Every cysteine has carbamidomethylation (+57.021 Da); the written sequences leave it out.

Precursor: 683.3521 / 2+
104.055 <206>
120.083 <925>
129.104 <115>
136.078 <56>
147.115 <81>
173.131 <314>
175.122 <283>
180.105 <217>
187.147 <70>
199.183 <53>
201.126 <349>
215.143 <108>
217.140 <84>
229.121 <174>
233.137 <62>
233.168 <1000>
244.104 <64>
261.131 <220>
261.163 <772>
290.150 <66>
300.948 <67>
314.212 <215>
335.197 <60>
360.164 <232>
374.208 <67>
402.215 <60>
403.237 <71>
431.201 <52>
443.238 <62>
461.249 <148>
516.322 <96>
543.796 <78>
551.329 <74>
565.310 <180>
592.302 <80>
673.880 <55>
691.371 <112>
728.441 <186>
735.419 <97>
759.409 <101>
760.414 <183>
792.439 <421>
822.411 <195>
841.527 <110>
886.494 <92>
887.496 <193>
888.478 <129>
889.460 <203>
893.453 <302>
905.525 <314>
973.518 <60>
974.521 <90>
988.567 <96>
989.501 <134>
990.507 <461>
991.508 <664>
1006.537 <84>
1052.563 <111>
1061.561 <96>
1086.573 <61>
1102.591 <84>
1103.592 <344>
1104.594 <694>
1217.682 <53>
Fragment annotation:
- y1, 147.12
- y3, 335.20
- y5, 592.30
- y6, 691.37
- y7, 822.41
- y8, 893.45
- y9, 1006.54
- b2, 229.12
- b3, 360.16
- y1-H2O, 129.10
- a2, 201.13
- Imm-M, 104.06
What it could be:
  LDMLAMVQETSK (99%)
PTMs: none; Formula: C57H100N14O20S2; Precursor mass error: +15.9 ppm; Explained intensity: 16%; Cleavages seen: 8 of 11; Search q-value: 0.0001; Measured neutral mass: 1364.690 Da; Residues whose order the peaks leave open: L1-D2, Q8-E9, T10-S11
Probable co-eluting peptide: FLLTENELLDR (2+, m/z 681.88): y1 175.12, b2 261.16, y2 290.15, y3 403.24, y4 516.32, y6 759.41, y8 989.50, y9 1102.59

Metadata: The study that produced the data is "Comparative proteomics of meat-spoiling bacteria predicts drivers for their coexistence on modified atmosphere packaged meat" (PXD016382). The sample: material: bacterial cells; medium: meat simulation medium; time: exponential growth phase. Digestion: trypsin. The peptide ions were fragmented by HCD; the mass spectrometer was Q Exactive HF-X.